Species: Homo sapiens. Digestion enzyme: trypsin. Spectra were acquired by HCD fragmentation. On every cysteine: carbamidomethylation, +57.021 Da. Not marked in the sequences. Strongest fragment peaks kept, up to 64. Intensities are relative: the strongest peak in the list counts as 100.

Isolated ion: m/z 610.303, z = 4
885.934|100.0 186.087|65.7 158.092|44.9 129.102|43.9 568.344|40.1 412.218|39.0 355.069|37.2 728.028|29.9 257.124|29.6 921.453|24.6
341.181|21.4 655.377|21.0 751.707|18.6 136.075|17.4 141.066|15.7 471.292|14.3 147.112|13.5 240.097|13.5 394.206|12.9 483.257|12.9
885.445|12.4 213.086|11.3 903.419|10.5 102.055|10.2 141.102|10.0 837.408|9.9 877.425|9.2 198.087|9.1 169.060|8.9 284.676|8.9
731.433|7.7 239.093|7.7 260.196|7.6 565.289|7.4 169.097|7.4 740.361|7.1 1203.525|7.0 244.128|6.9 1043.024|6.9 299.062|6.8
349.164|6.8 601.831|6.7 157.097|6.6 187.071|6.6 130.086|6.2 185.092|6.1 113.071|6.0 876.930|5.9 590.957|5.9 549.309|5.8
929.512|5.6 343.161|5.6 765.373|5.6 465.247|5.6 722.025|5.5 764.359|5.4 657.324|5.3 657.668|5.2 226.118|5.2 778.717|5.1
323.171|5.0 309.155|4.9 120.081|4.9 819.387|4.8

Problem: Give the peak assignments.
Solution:
* 147.112 = y1
* 260.196 = y2
* 471.292 = y4
* 568.344 = y5
* 284.676 = y5^2
* 655.377 = y6
* 765.373 = y15^2
* 837.408 = y17^2
* 885.934 = y18^2
* 590.957 = y18^3
* 921.453 = y19^2
* 728.028 = y22^3
* 751.707 = y23^3
* 186.087 = b2
* 257.124 = b3
* 129.102 = y1-18
* 130.086 = y1-17
* 876.930 = y18-18^2
* 877.425 = y18-17^2
* 169.060 = b2-17
* 240.097 = b3-17
* 158.092 = a2
* 141.102 = int. AP-28
* 157.097 = int. SP-28
* 169.097 = int. AP
* 185.092 = int. SP
* 213.086 = int. PD
* 226.118 = int. APG
* 244.128 = int. DK
* 309.155 = int. PPN
* 341.181 = int. PDK
* 412.218 = int. APDK

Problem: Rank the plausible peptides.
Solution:
1. NAAPDKAPGSGDRVSGSSQ(+0.98)SPPNLK, probability 99%

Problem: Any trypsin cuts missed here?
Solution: The enzyme failed to cut after K6 and R13, giving a count of 2.

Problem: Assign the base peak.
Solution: It is y18^2 at m/z 885.934: the last 18 residues (PGSGDRVSGSSQSPPNLK), charge 2+.

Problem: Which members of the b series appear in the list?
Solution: b2 and b3.

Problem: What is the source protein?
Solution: A-kinase anchor protein 3 (AKAP3, O75969), residues 189 to 213.